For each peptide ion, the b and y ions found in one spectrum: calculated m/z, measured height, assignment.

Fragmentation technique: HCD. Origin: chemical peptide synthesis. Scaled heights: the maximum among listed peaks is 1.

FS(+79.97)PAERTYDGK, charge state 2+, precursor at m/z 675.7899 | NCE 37
147.113: 0.27 "y_1+"
204.134: 1.00 "y_2+"
315.074: 0.06 "b_2+"
319.161: 0.14 "y_3+"
482.225: 0.07 "y_4+"
518.757: 0.25 "y_9++"
583.272: 0.06 "y_5+"
739.373: 0.13 "y_6+"
868.416: 0.17 "y_7+"
939.453: 0.46 "y_8+"
1036.506: 0.26 "y_9+"

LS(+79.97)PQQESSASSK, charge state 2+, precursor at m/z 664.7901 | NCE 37
147.113: 0.31 "y_1+"
234.145: 0.30 "y_2+"
281.090: 0.12 "b_2+"
321.177: 0.29 "y_3+"
392.214: 0.18 "y_4+"
479.246: 0.24 "y_5+"
524.749: 0.43 "y_10++"
566.278: 0.67 "y_6+"
695.321: 0.75 "y_7+"
823.379: 1.00 "y_8+"
951.438: 0.62 "y_9+"
1048.491: 0.14 "y_10+"

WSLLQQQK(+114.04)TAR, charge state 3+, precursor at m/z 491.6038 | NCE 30
175.119: 0.36 "y_1+"
246.156: 0.22 "y_2+"
274.119: 0.18 "b_2+"
295.174: 0.11 "y_4++"
347.204: 0.95 "y_3+"
387.203: 0.12 "b_3+"
423.233: 0.09 "y_6++"
487.262: 0.29 "y_7++"
500.287: 0.18 "b_4+"
543.804: 0.58 "y_8++"
589.342: 1.00 "y_4+"
600.346: 0.26 "y_9++"
643.862: 0.23 "y_10++"
717.400: 0.85 "y_5+"
845.459: 0.84 "y_6+"
973.517: 0.39 "y_7+"
1086.601: 0.10 "y_8+"

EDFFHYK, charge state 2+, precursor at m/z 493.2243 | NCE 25
147.113: 0.51 "y_1+"
245.077: 0.46 "b_2+"
297.655: 0.08 "y_4++"
310.176: 1.00 "y_2+"
371.190: 0.91 "y_5++"
392.145: 0.09 "b_3+"
428.703: 0.33 "y_6++"
447.235: 0.92 "y_3+"
594.303: 0.67 "y_4+"
676.273: 0.09 "b_5+"
741.372: 0.58 "y_5+"
839.336: 0.10 "b_6+"
856.399: 0.19 "y_6+"

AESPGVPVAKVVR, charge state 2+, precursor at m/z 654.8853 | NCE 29
175.119: 0.03 "y_1+"
201.087: 0.13 "b_2+"
274.187: 0.01 "y_2+"
288.119: 0.06 "b_3+"
373.256: 0.02 "y_3+"
384.758: 0.13 "y_7++"
434.292: 0.03 "y_8++"
442.193: 0.03 "b_5+"
462.803: 0.02 "y_9++"
501.351: 0.02 "y_4+"
511.329: 0.65 "y_10++"
541.262: 0.15 "b_6+"
554.846: 0.39 "y_11++"
572.388: 0.03 "y_5+"
619.367: 0.02 "y_12++"
671.456: 0.02 "y_6+"
768.509: 1.00 "y_7+"
867.577: 0.03 "y_8+"
924.599: 0.07 "y_9+"
1021.652: 0.17 "y_10+"
1108.684: 0.06 "y_11+"

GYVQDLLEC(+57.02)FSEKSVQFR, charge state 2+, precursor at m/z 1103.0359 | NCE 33
175.119: 0.17 "y_1+"
221.092: 0.48 "b_2+"
320.160: 0.34 "b_3+"
322.187: 0.14 "y_2+"
448.219: 0.08 "b_4+"
450.246: 0.32 "y_3+"
549.314: 0.16 "y_4+"
563.246: 0.26 "b_5+"
636.346: 0.63 "y_5+"
644.311: 0.09 "y_10++"
676.330: 0.24 "b_6+"
708.832: 0.12 "y_11++"
764.441: 0.41 "y_6+"
765.375: 0.11 "y_12++"
789.414: 0.11 "b_7+"
821.917: 0.39 "y_13++"
879.430: 0.18 "y_14++"
893.484: 0.20 "y_7+"
918.457: 0.08 "b_8+"
943.459: 0.30 "y_15++"
980.516: 0.66 "y_8+"
992.993: 0.24 "y_16++"
1127.584: 0.49 "y_9+"
1287.615: 0.93 "y_10+"
1416.658: 1.00 "y_11+"
1529.742: 0.60 "y_12+"
1642.826: 0.09 "y_13+"
1757.853: 0.10 "y_14+"
1885.911: 0.03 "y_15+"

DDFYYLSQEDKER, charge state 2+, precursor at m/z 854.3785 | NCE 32
175.119: 0.15 "y_1+"
231.061: 0.25 "b_2+"
304.162: 0.07 "y_2+"
378.130: 0.94 "b_3+"
432.257: 0.31 "y_3+"
446.212: 0.05 "y_7++"
502.754: 0.06 "y_8++"
541.193: 0.31 "b_4+"
547.283: 0.12 "y_4+"
584.286: 0.15 "y_9++"
665.817: 0.12 "y_10++"
704.256: 0.11 "b_5+"
739.352: 0.07 "y_11++"
796.865: 0.02 "y_12++"
804.385: 0.18 "y_6+"
817.340: 0.02 "b_6+"
891.417: 1.00 "y_7+"
1004.501: 0.78 "y_8+"
1167.564: 0.70 "y_9+"
1330.627: 0.19 "y_10+"
1477.696: 0.02 "y_11+"

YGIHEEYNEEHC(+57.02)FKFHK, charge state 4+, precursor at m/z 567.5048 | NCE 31
147.113: 0.45 "y_1+"
221.092: 0.13 "b_2+"
236.121: 0.04 "b_4++"
284.172: 0.24 "y_2+"
365.164: 0.06 "b_6++"
431.240: 0.16 "y_3+"
433.721: 0.07 "y_6++"
471.235: 0.11 "b_4+"
502.250: 0.36 "y_7++"
503.717: 0.06 "b_8++"
513.566: 0.03 "y_11+++"
559.335: 0.04 "y_4+"
600.278: 0.12 "b_5+"
631.293: 0.29 "y_9++"
645.281: 0.79 "y_14+++"
682.976: 0.10 "y_15+++"
701.983: 1.00 "y_16+++"
706.404: 0.11 "y_5+"
707.635: 0.07 "b_16+++"
729.320: 0.35 "b_6+"
769.846: 0.23 "y_11++"
834.367: 0.12 "y_12++"
866.434: 0.24 "y_6+"
892.384: 0.14 "b_7+"
898.888: 0.23 "y_13++"
967.418: 0.08 "y_14++"
1003.493: 0.10 "y_7+"
1006.427: 0.08 "b_8+"
1135.469: 0.04 "b_9+"

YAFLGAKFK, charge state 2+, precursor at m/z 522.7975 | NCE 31
147.113: 0.05 "y_1+"
235.108: 0.80 "b_2+"
294.181: 0.10 "y_2+"
332.213: 0.05 "y_6++"
382.176: 0.45 "b_3+"
405.747: 0.39 "y_7++"
422.276: 0.08 "y_3+"
441.266: 0.15 "y_8++"
493.313: 0.07 "y_4+"
495.260: 0.03 "b_4+"
550.335: 1.00 "y_5+"
623.319: 0.02 "b_6+"
663.419: 0.62 "y_6+"
810.487: 0.83 "y_7+"
881.524: 0.33 "y_8+"
898.482: 0.03 "b_8+"

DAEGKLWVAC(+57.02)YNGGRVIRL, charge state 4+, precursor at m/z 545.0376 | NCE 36
132.102: 0.09 "y_1+"
187.071: 0.19 "b_2+"
288.203: 0.02 "y_2+"
316.114: 0.03 "b_3+"
385.753: 0.02 "y_7++"
400.701: 0.02 "b_7++"
403.217: 0.02 "y_10+++"
442.775: 0.08 "y_8++"
500.355: 0.01 "y_4+"
501.230: 0.02 "b_5+"
524.307: 0.24 "y_9++"
602.338: 0.03 "y_15+++"
604.322: 0.47 "y_10++"
614.314: 0.11 "b_6+"
621.345: 0.06 "y_16+++"
639.840: 1.00 "y_11++"
664.360: 0.06 "y_17+++"
689.375: 0.40 "y_12++"
782.414: 0.43 "y_13++"
800.394: 0.13 "b_7+"
838.956: 0.19 "y_14++"
899.462: 0.03 "b_8+"